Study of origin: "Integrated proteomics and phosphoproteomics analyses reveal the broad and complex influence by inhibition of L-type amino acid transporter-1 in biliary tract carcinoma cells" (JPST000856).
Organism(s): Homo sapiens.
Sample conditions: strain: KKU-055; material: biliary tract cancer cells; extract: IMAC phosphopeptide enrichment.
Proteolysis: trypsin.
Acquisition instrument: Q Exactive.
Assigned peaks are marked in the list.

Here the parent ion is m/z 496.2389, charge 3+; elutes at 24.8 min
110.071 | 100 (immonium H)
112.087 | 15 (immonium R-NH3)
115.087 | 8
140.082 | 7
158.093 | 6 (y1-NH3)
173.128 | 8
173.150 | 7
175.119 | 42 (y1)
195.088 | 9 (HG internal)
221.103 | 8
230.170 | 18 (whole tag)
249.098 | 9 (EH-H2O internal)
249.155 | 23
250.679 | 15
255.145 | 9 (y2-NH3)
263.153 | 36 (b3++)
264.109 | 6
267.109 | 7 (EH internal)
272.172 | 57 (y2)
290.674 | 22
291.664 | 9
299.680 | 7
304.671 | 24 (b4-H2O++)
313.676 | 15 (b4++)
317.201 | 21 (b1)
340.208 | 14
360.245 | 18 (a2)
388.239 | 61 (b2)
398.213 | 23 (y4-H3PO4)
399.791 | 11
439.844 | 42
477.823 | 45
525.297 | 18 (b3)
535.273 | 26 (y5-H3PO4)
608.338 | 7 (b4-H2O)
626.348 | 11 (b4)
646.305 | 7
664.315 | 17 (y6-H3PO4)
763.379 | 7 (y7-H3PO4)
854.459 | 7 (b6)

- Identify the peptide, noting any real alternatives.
  [+229.1629]-SAHTVEHGS[+79.9663]PR
Assignment confidence: high, 99%

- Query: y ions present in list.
  y1 and y2.

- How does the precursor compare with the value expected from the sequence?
  The calculated m/z equals 496.2382; accordingly, the error equals +1.4 ppm.

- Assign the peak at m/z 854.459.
  Identity of m/z 854.459: b6 - the first 6 residues (SAHTVE), charge 1+.